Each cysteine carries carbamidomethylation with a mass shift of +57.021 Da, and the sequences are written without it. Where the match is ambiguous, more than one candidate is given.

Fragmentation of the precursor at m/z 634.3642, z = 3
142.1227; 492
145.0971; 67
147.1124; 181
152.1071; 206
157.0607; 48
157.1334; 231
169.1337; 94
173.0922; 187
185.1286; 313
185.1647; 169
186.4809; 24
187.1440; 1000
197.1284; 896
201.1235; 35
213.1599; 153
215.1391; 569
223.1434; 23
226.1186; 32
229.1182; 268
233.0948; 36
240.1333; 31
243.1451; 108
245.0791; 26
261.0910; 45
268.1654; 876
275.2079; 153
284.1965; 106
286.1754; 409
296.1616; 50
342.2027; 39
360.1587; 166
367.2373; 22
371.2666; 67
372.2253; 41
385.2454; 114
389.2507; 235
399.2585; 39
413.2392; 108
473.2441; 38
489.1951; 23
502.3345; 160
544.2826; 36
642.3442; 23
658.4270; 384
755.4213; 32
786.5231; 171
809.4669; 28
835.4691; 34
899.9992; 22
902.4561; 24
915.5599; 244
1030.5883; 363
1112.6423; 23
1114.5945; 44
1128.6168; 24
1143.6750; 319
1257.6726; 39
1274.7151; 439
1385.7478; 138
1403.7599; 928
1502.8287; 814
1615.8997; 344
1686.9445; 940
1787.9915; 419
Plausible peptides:
* LTALVEMLDEKGVINKK 99%
Elemental formula: C84H149N21O26S
Explained intensity: 91%
Backbone bonds with an ion: 15 of 16
Protein: Uncharacterized protein (NVIE_013810, A0A060HK07)
Position in protein: 41-57
Protein's organism: Nitrososphaera viennensis
Observed mass: 1900.071 Da
Fragment annotation: y1 147.1124, y2 275.2079, y3 389.2507, y4 502.3345, y6 658.4270, y7 786.5231, y8 915.5599, y9 1030.5883, y10 1143.6750, y11 1274.7151, y12 1403.7599, y13 1502.8287, y14 1615.8997, y15 1686.9445, y16 1787.9915, b2 215.1391, b3 286.1754, b4 399.2585, y3-NH3 372.2253, y7-NH3²⁺ 385.2454, y11-NH3 1257.6726, y12-H2O 1385.7478, y15-NH3²⁺ 835.4691, b2-H2O 197.1284, b3-H2O 268.1654, a2 187.1440, a4 371.2666, int. TA-CO 145.0971, int. AL-CO 157.1334, int. TA 173.0922, int. AL 185.1286, int. LV-CO 185.1647, int. VE-CO 201.1235, int. LV 213.1599, int. VE 229.1182, int. EM-CO 233.0948, int. NK 243.1451, int. DE 245.0791, int. EM 261.0910, int. ALV 284.1965, int. LVE 342.2027, int. VEM 360.1587, int. ALVE 413.2392, int. LVEM 473.2441

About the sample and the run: Source organism: Nitrososphaera viennensis EN76. The sample: strain: EN76; material: cells; treatment: copper limitation (TETA chelator); time: 13 days; extract: TRIzol protein extract. Digest: trypsin. Which instrument? Q Exactive Plus. Multiply charged fragments may be listed at their singly charged m/z, since the data were charge-deconvoluted.